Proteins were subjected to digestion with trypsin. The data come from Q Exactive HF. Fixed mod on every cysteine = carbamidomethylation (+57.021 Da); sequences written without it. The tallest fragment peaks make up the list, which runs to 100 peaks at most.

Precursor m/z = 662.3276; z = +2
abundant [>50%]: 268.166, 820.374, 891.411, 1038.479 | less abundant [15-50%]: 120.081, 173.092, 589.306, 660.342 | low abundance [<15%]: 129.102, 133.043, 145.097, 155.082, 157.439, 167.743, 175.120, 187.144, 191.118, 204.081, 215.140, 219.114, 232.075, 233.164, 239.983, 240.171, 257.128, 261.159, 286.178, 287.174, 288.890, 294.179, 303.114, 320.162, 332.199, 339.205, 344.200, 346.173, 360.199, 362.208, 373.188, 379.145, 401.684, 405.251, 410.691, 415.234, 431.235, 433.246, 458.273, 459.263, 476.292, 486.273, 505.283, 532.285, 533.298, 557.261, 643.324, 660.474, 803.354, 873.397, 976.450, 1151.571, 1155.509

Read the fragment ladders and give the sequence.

The precursor appears at m/z 662.3276 with charge 2+; its neutral mass is 1322.641 Da.

The y ions, taken from the C-terminus, build up from water plus a proton (19.018):
y1 175.120: +156.102 = R
y3 360.199: +185.079 = a gap, perhaps A + N, or G + Q
y4 431.235: +71.036 = A
y5 532.285: +101.050 = T
y6 589.306: +57.021 = G
y7 660.342: +71.036 = A
y8 820.374: +160.032 = C(+57.02)
y9 891.411: +71.037 = A
y10 1038.479: +147.068 = F
y11 1151.571: +113.092 = L/I
The gap from the last y ion to the whole peptide (MH+) is 172.08, which corresponds to a gap, perhaps A + T

b series, read from the N-terminus, beginning at a proton (1.007):
b2 173.092: +172.085 = a gap, perhaps A + T
b3 286.178: +113.086 = L/I
b4 433.246: +147.068 = F

Reading, N- to C-terminus: [172.085 Da]LFACAGTA[185.079 Da]R (unresolved stretches are given as masses). L = Leu or Ile.

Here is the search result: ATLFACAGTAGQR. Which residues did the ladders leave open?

172.085 = AT (calculated 172.085)
185.079 = GQ (calculated 185.080)
Calculated mass 1322.640 Da; observed 1322.641 Da.

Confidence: confident
Annotated peaks: imm(F) 120.081, imm(C(cam)) 133.043, a2 145.097, b2-H2O 155.082, b2 173.092, y1 175.120, internal TL-CO 187.144, internal FA-CO 191.118, internal AC-CO 204.081, internal TL 215.140, internal FA 219.114, internal AC 232.075, internal LF-CO 233.164, internal LF 261.159, b3-H2O 268.166, b3 286.178, internal ACA 303.114, internal LFA 332.199, internal TLF-H2O 344.200, y3 360.199, internal TLF 362.208, internal FAC 379.145, y8-H2O++ 401.684, a4 405.251, y8++ 410.691, b4-H2O 415.234, y4 431.235, b4 433.246, b5-H2O 486.273, y5 532.285, y6 589.306, y7 660.342, y8-NH3 803.354, y8 820.374, y9-H2O 873.397, y9 891.411, y10 1038.479, y11 1151.571